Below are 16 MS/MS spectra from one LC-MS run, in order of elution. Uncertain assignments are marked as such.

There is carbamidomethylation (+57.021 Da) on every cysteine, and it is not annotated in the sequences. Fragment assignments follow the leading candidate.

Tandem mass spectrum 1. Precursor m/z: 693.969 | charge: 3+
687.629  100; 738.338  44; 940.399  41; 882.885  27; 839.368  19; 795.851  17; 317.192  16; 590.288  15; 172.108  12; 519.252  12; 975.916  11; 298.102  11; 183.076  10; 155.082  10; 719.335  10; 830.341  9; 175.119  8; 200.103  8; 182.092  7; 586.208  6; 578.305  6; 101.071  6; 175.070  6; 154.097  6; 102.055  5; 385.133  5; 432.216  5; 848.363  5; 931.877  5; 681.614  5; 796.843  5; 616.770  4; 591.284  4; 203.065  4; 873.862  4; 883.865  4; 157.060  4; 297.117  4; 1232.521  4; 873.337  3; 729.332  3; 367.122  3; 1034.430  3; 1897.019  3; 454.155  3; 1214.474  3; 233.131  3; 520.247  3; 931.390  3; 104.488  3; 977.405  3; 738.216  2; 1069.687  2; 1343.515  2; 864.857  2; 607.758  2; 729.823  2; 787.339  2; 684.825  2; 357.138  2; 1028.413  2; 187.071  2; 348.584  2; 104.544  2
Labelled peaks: 101.07 a1, 102.06 immonium E, 157.06 internal SS-18, 172.11 a2, 175.07 internal SS, 175.12 y1, 182.09 b2-18, 183.08 b2-17, 187.07 internal AD, 200.10 b2, 203.07 internal DS, 297.12 b3-18, 298.10 b3-17, 317.19 y3, 385.13 b4-17, 432.22 y4, 519.25 y5, 586.21 b6-18, 590.29 y6, 607.76 b12-17^2+, 616.77 y12^2+, 687.63 parent-18^3+, 719.34 y7, 729.33 y14-18^2+, 729.82 y14-17^2+, 738.34 y14^2+, 787.34 y15-17^2+, 795.85 y15^2+, 839.37 y16^2+, 848.36 y8, 873.34 b17-17^2+, 882.89 y17^2+, 931.39 y18-18^2+, 931.88 y18-17^2+, 940.40 y18^2+, 975.92 y19^2+, 977.41 y9, 1028.41 b10-17, 1034.43 y10, 1214.47 b12-17, 1232.52 y12, 1343.52 b13-17
Hits:
  QADSSDSRPTGEEEASDAAR via the M+1 peak: very high, 99%

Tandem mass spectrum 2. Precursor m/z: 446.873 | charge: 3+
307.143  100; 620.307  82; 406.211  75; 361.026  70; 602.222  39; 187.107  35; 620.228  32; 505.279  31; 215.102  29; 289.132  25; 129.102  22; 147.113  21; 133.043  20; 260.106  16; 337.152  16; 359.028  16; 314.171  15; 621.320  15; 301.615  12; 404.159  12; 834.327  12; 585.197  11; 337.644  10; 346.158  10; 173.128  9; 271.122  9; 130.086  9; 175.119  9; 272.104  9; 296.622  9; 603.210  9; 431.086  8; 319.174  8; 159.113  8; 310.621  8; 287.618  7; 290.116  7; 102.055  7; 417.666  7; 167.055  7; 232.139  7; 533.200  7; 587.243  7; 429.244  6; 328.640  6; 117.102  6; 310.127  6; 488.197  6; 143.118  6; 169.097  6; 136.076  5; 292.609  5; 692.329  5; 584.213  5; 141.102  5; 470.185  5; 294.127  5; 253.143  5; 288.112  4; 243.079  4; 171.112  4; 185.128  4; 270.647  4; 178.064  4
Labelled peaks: 102.06 immonium E, 129.10 y1-18, 130.09 y1-17, 133.04 a1, 147.11 y1, 159.11 internal SV-28, 169.10 internal SV-18, 187.11 internal SV, 215.10 internal VD, 253.14 y4^2+, 260.11 internal VC, 271.12 b2-18, 272.10 b2-17, 289.13 b2, 290.12 y2-17, 301.62 b5-18^2+, 307.14 y2, 310.62 b5^2+, 314.17 internal VDV, 404.16 b3, 406.21 y3, 417.67 b7^2+, 505.28 y4, 533.20 b4, 602.22 b5-18, 603.21 b5-17, 620.23 b5, 620.31 y5, 834.33 b7
Hits:
  CKDESVDVVCK: very high, 99%

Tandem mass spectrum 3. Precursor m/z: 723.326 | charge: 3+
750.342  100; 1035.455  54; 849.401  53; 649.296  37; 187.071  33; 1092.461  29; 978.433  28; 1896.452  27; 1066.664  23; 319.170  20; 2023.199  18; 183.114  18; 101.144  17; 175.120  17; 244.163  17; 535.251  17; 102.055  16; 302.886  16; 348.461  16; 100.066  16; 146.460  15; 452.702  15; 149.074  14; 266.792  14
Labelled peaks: 102.06 immonium E, 175.12 y1, 187.07 internal GE, 319.17 y3, 535.25 y5, 649.30 y6, 750.34 y7, 849.40 y8, 978.43 y9, 1035.46 y10
Hits:
  MQKDDVASAGEGEVTNSESGR via the M+1 peak: high, 90%

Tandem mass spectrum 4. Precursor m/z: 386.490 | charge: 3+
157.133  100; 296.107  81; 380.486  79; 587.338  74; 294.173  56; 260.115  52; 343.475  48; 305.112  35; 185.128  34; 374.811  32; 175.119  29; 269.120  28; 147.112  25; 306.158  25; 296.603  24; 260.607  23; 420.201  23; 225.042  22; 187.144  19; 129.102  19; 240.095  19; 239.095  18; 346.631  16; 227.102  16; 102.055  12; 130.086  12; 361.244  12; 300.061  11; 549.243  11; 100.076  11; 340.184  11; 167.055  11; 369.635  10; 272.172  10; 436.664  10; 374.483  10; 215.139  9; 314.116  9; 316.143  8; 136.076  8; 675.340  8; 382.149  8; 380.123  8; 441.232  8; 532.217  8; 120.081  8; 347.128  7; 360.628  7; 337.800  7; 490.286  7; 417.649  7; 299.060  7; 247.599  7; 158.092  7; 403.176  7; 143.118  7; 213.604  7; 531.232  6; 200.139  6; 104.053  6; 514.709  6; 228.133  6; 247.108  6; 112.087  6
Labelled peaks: 102.06 a1, 104.05 immonium M, 112.09 immonium R-17, 158.09 y1-17, 175.12 y1, 306.16 y2, 343.48 y9^3+, 380.12 y6^2+, 380.49 parent-18^3+, 403.18 y3-17, 420.20 y3, 436.66 y7^2+, 514.71 y9^2+, 531.23 y4-18, 532.22 y4-17, 549.24 y4
Hits:
  EGVLGDENMR with a calcium ion in place of two protons (+37.947 Da); the site is not settled: moderate, 75%
  other: very low, 25%

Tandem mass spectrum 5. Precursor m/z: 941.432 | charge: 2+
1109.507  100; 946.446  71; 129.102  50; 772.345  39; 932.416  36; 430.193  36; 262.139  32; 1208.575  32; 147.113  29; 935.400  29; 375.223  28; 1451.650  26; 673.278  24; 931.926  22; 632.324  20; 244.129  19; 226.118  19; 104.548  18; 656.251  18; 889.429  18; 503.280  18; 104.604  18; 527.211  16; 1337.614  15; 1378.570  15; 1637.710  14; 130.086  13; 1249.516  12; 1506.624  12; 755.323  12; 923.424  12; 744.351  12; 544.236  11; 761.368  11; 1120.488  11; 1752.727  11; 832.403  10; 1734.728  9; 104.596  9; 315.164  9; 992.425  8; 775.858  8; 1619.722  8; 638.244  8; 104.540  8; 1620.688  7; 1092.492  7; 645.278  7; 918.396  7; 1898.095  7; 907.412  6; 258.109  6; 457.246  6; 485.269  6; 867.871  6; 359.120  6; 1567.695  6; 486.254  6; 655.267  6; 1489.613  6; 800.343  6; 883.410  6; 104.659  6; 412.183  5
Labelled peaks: 129.10 y1-18, 130.09 y1-17, 147.11 y1, 226.12 b2-18, 244.13 b2, 258.11 internal EQ, 262.14 y2, 315.16 b3, 359.12 internal DNE, 375.22 y3, 412.18 b4-18, 430.19 b4, 485.27 y4-18, 486.25 y4-17, 503.28 y4, 527.21 b5-17, 544.24 b5, 632.32 y5, 645.28 a6, 655.27 b6-18, 656.25 b6-17, 673.28 b6, 744.35 y6-17, 755.32 b7-17, 761.37 y6, 772.35 b7, 832.40 y7, 867.87 b16^2+, 889.43 y8, 907.41 a8, 918.40 b8-17, 931.93 parent-18^2+, 932.42 parent-17^2+, 935.40 b8, 946.45 y9, 992.43 b9, 1092.49 y10-17, 1109.51 y10, 1120.49 b11, 1208.58 y11, 1249.52 b12, 1337.61 y12, 1378.57 b13, 1451.65 y13, 1489.61 b14-17, 1506.62 b14, 1619.72 b15, 1620.69 y15-17, 1637.71 y15, 1734.73 b16, 1752.73 y16
Hits:
  KDADNEVYGGAEEQLDK via the M+1 peak: very high, 99%

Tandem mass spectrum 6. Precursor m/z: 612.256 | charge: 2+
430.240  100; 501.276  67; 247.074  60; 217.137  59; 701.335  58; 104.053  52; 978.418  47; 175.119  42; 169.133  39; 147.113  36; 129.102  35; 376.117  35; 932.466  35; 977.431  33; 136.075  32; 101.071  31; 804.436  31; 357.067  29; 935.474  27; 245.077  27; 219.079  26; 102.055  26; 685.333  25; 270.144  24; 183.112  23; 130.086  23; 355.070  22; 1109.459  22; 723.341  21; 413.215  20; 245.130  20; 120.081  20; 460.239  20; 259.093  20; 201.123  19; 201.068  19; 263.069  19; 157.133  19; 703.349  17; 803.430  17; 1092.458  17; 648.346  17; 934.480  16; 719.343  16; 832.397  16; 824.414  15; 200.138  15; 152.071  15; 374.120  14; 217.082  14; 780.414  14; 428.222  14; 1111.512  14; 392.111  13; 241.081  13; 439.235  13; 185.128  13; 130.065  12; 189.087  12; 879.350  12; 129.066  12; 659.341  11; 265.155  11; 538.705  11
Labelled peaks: 102.06 immonium E, 104.05 immonium M, 175.12 y1, 219.08 a2, 247.07 b2, 374.12 internal DEE, 376.12 b3, 413.22 y4-17, 430.24 y4, 501.28 y5, 701.34 y6-18, 719.34 y6, 977.43 y8, 1092.46 y9
Hits:
  MDEEW(diox)APASR: high, 90%

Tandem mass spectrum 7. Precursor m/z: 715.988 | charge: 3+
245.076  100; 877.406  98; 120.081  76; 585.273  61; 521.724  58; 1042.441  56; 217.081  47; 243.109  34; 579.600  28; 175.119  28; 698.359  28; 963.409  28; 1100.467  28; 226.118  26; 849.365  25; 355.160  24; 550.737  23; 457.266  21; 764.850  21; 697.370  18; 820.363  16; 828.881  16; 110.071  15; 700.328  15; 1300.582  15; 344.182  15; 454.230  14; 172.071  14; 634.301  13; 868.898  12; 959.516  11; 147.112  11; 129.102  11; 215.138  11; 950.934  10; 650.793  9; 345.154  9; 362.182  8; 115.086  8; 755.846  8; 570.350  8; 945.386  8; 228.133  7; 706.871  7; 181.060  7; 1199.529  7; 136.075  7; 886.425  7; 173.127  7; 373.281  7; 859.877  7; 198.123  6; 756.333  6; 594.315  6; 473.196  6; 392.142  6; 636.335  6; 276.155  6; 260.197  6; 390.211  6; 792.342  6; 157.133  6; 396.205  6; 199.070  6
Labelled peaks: 110.07 immonium H, 120.08 immonium F, 172.07 internal NG, 175.12 y1, 198.12 internal PQ-28, 217.08 a2, 226.12 internal PQ, 245.08 b2, 355.16 internal PQE, 390.21 y3, 392.14 b3, 454.23 internal PQEV, 473.20 y9-18^2+, 550.74 y10^2+, 585.27 y16^3+, 650.79 y12^2+, 700.33 y13^2+, 755.85 y14-18^2+, 756.33 y14-17^2+, 764.85 y14^2+, 792.34 y7, 820.36 y15-17^2+, 828.88 y15^2+, 849.37 y8, 868.90 y16-17^2+, 877.41 y16^2+, 945.39 y9-18, 950.93 y17^2+, 963.41 y9, 1100.47 y10, 1199.53 y11, 1300.58 y12
Hits:
  DEFPQEVTVHNGGSEESQR via the M+1 peak: very high, 99%

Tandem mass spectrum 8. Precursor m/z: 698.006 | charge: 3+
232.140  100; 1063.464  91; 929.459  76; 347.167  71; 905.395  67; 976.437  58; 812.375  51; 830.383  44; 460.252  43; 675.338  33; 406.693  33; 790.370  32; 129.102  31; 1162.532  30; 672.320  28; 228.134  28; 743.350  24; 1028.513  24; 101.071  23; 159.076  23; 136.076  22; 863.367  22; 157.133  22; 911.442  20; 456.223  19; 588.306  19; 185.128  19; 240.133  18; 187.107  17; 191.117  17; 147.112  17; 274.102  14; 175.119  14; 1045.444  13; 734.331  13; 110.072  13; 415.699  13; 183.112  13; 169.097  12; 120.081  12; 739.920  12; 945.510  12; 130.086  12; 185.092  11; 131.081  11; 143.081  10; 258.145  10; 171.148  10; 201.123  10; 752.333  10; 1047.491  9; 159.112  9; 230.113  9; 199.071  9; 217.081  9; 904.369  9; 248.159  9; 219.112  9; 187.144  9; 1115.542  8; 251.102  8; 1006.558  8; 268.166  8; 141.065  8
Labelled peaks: 101.07 immonium Q, 131.08 internal AS-28, 141.07 internal AS-18, 159.08 internal AS, 159.11 internal SV-28, 169.10 internal SV-18, 175.12 y1, 185.09 b3-18^2+, 187.11 internal SV, 228.13 internal GVA, 232.14 y2, 240.13 b2-18, 258.15 b2, 274.10 internal SAD, 347.17 y3, 406.69 b8-18^2+, 415.70 b8^2+, 456.22 b9-18^2+, 460.25 y4, 588.31 y5, 672.32 b6, 675.34 y6, 743.35 b7, 752.33 b15^2+, 790.37 y7, 812.38 b8-18, 830.38 b8, 905.40 y8, 911.44 b9-18, 929.46 b9, 976.44 y9, 1028.51 b10, 1045.44 y10-18, 1063.46 y10, 1115.54 b11, 1162.53 y11
Hits:
  KEEEGVASVVSADDSQLN(deam)GR via the M+1 peak: high, 90%

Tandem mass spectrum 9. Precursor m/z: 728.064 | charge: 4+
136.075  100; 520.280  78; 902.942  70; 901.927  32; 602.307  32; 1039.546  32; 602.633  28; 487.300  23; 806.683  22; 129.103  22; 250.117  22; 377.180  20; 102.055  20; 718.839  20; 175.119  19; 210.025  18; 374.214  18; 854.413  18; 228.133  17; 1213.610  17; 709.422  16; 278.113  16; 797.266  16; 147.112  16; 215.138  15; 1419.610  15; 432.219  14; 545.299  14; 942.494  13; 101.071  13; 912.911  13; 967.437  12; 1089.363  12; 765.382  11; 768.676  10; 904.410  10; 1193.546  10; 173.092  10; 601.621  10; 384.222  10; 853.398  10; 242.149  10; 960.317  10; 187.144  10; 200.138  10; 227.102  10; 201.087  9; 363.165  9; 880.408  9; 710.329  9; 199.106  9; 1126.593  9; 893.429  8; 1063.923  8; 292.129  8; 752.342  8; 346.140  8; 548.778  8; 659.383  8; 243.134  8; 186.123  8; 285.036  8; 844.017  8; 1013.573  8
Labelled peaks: 101.07 immonium Q, 102.06 a1, 136.08 immonium Y, 173.09 a2, 175.12 y1, 201.09 b2, 346.14 b3-18, 363.17 internal AYQ, 374.21 y3, 384.22 internal PTGK, 487.30 y4, 601.62 y16^3+, 710.33 y12^2+, 765.38 y6, 797.27 b7-18, 806.68 y21^3+, 853.40 y15^2+, 880.41 y7, 893.43 y16-17^2+, 901.93 y16^2+, 960.32 b8-18, 967.44 y8, 1063.92 b19-18^2+, 1089.36 b9-18, 1193.55 y10, 1419.61 y12
Hits:
  EAYQDGEYEPTGKPEPESDYDLAQR with a sodium ion in place of a proton (+21.982 Da); the site is not settled: high, 90%

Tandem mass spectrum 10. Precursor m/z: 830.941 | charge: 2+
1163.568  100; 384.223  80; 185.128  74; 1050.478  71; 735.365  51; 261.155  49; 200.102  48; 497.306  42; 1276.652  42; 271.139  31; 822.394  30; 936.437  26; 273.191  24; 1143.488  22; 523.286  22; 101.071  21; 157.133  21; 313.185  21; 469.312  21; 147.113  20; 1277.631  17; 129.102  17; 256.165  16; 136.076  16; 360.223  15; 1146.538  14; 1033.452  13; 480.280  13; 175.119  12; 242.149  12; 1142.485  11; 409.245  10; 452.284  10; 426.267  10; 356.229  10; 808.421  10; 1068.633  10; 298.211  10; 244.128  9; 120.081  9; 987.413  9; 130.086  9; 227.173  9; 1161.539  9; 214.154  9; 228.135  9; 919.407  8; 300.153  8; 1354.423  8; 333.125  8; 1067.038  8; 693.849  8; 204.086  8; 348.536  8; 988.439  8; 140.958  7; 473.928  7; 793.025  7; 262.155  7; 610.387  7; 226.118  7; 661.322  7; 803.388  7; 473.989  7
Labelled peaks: 101.07 immonium Q, 129.10 y1-18, 130.09 y1-17, 136.08 immonium Y, 147.11 y1, 157.13 a2, 185.13 b2, 200.10 internal AQ, 214.15 internal QI-28, 227.17 internal II, 228.14 internal IN, 242.15 internal QI, 244.13 y2-17, 256.17 b3, 261.16 y2, 271.14 internal AAQ, 313.19 internal AQI, 356.23 a4, 360.22 y3, 384.22 b4, 426.27 internal AQII, 469.31 a5, 480.28 b5-17, 497.31 b5, 523.29 y4, 610.39 b6, 693.85 y12-18^2+, 735.37 y6, 822.39 y7, 919.41 y8-17, 936.44 y8, 1033.45 y9-17, 1050.48 y9, 1146.54 y10-17, 1163.57 y10, 1276.65 y11
Hits:
  LAAQIINNSPDYVNK via the M+1 peak: very high, 99%

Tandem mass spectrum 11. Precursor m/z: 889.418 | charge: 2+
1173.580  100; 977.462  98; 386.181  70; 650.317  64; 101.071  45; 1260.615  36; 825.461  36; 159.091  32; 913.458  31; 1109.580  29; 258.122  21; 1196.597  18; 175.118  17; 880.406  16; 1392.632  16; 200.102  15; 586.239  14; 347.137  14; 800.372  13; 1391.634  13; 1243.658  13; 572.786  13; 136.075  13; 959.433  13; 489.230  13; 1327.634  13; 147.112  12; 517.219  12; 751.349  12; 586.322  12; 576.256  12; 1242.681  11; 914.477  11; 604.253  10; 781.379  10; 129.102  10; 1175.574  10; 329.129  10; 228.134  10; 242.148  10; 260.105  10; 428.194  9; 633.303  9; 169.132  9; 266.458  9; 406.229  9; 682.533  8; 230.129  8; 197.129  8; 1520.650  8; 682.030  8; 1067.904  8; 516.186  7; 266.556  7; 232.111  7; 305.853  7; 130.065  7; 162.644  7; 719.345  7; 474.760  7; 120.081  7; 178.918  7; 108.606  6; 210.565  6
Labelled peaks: 101.07 immonium Q, 129.10 y1-18, 147.11 y1, 159.09 immonium W, 169.13 internal PV-28, 197.13 internal PV, 200.10 internal AQ, 230.13 a2, 232.11 internal QM-28, 258.12 b2, 260.11 internal QM, 329.13 internal QMS-18, 347.14 internal QMS, 386.18 b3, 406.23 y4, 489.23 y9^2+, 517.22 b4, 576.26 a5, 586.24 b5-18, 586.32 y6-64, 604.25 b5, 650.32 y6, 751.35 y14-18^2+, 800.37 b7, 880.41 y8, 913.46 y9-64, 977.46 y9, 1109.58 y11-64, 1173.58 y11, 1260.62 y12, 1391.63 y13, 1392.63 y13 isotope
Hits:
  WAQMSPVPTEPM(ox)TGTK via the M+1 peak: high, 95%

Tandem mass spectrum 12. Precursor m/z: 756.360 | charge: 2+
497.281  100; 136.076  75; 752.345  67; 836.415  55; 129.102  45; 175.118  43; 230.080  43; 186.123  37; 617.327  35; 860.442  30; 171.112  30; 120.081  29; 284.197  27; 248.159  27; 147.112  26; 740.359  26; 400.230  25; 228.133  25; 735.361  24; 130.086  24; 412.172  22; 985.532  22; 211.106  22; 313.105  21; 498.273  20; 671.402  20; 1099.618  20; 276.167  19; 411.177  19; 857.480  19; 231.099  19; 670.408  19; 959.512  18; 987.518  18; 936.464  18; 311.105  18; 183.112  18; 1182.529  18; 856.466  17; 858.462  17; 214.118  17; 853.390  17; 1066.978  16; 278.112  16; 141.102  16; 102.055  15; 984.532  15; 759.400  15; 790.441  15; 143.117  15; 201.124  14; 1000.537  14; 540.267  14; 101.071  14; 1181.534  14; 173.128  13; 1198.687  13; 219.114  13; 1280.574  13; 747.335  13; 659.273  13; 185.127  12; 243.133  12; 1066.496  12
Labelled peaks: 102.06 immonium E, 175.12 y1, 231.10 b2, 276.17 y2, 735.36 y7, 747.34 parent-17^2+, 836.42 y8, 1181.53 y11, 1182.53 y11 isotope
Hits:
  TEVDMVTGSLSDTR via the M+1 peak: moderate, 65%
  other: very low, 35%

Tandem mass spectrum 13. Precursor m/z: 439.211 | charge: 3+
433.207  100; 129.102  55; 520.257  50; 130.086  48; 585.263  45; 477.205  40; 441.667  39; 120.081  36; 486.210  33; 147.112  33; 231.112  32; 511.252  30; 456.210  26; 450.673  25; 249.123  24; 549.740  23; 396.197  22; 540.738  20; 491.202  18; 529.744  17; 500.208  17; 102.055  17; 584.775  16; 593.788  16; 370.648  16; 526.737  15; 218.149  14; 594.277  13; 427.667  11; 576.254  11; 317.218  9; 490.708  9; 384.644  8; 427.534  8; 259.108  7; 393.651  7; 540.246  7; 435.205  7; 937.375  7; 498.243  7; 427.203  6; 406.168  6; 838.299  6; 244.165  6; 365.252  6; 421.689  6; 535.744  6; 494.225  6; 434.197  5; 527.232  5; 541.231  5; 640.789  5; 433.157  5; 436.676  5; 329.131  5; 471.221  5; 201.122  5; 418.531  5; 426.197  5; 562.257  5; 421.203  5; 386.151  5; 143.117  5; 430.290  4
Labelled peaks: 102.06 a1, 120.08 immonium F, 129.10 y1-18, 130.09 y1-17, 147.11 y1, 201.12 y2-17, 218.15 y2, 249.12 a2, 259.11 b2-18, 317.22 y3, 396.20 y11^3+, 426.20 y8-18^2+, 433.21 parent-18^3+, 435.21 y8^2+, 511.25 y10-18^2+, 520.26 y10^2+, 593.79 y11^2+
Hits:
  EFGLTAENVVAK and a calcium ion in place of two protons (+37.947 Da), position not fixed by the fragments: high, 90%

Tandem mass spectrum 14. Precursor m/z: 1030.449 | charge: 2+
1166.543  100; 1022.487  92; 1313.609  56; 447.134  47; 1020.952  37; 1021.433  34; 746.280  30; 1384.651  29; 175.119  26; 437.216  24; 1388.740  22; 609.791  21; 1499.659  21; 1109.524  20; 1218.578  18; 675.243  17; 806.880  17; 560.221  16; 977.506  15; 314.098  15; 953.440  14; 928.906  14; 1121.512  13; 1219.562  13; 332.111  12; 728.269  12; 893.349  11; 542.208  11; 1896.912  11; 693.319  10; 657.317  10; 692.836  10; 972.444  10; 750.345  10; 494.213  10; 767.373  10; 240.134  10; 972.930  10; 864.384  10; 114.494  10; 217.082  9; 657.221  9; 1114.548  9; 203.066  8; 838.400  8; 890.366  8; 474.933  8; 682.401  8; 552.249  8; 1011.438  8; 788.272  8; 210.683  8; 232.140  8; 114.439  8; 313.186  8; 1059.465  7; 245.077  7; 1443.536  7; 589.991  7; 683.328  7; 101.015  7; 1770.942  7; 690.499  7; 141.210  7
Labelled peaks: 175.12 y1, 203.07 b2, 217.08 internal SE, 245.08 internal ED, 314.10 b3-18, 332.11 b3, 437.22 y3, 447.13 b4, 542.21 b5-18, 552.25 y4, 560.22 b5, 657.32 y12^2+, 675.24 b6, 692.84 y13^2+, 728.27 b7-18, 746.28 b7, 750.35 y14^2+, 767.37 y6, 806.88 y15^2+, 838.40 y7, 864.38 y16^2+, 893.35 b8, 928.91 y17^2+, 972.44 y18^2+, 1020.95 parent-18^2+, 1021.43 parent-17^2+, 1022.49 y9, 1109.52 y10, 1166.54 y11, 1313.61 y12, 1384.65 y13, 1499.66 y14
Hits:
  DSEDLDAFGSPSASKDFDR via the M+1 peak: very high, 99%

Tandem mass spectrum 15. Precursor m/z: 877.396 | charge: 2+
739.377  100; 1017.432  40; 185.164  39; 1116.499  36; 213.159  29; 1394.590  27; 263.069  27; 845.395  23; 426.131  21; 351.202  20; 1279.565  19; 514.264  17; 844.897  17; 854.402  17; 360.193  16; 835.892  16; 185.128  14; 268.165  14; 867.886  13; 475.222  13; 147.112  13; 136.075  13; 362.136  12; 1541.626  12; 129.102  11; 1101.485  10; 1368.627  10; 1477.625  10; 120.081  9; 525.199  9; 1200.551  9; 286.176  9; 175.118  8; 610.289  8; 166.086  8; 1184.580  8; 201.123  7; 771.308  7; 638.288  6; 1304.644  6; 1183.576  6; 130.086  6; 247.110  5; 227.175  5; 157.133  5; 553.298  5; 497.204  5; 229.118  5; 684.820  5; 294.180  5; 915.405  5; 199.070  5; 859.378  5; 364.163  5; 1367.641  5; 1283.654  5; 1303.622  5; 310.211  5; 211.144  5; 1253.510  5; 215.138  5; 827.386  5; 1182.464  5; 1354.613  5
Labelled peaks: 120.08 immonium F, 129.10 y1-18, 130.09 y1-17, 136.08 immonium Y, 147.11 y1, 185.16 a2, 213.16 b2, 247.11 internal VM(ox), 263.07 internal M(ox)D, 294.18 y2, 351.20 y3, 360.19 b3, 362.14 internal VM(ox)D, 426.13 internal M(ox)DY, 475.22 b4, 514.26 y4, 525.20 internal VM(ox)DY, 610.29 a5, 638.29 b5, 739.38 y7, 845.40 parent-64^2+, 854.40 y8, 1017.43 y9, 1116.50 y10, 1279.57 y11, 1394.59 y12, 1477.63 y13-64, 1541.63 y13
Hits:
  IVM(ox)DYVM(diox)DPGAYGFK: high, 90%

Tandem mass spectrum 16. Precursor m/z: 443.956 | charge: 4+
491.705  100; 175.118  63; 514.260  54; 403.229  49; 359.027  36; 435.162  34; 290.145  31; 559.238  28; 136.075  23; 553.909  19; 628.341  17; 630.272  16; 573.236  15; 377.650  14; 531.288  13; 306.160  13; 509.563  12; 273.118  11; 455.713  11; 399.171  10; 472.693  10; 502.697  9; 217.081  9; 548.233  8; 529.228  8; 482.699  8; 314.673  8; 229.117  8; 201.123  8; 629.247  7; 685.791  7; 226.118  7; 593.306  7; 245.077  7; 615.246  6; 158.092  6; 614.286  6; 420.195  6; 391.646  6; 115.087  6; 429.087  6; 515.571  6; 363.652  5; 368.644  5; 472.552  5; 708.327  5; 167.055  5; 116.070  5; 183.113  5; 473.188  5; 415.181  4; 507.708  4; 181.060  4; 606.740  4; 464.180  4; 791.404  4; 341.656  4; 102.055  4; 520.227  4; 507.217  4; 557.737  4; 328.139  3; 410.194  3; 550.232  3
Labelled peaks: 102.06 immonium E, 136.08 immonium Y, 158.09 y1-17, 175.12 y1, 201.12 a2, 217.08 internal ES, 226.12 internal PQ, 229.12 b2, 245.08 internal DE, 273.12 y2-17, 290.15 y2, 306.16 y5-17^2+, 314.67 y5^2+, 403.23 y3, 464.18 y7-17^2+, 472.69 y7^2+, 514.26 y4-17, 520.23 y8-18^2+, 529.23 y8^2+, 531.29 y4, 614.29 y10^2+, 628.34 y5, 708.33 y12^2+, 791.40 y6
Hits:
  LDESTGLIDYPQIDR with a calcium ion in place of two protons (+37.947 Da); the site is not settled: high, 90%

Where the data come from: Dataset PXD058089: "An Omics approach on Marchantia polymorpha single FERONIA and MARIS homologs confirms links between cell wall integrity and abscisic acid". Species: Marchantia polymorpha. Conditions of this sample: run type: fraction series; material: thallus with rhizoids; pooled conditions: Tak-1, Tak-2, Mpfer-1, Mpmri-1; extract: strong cation exchange fractionation; fraction: SCX fraction 5. Digestion was done with trypsin. The peptide ions were fragmented by HCD; the mass spectrometer was Q Exactive Plus.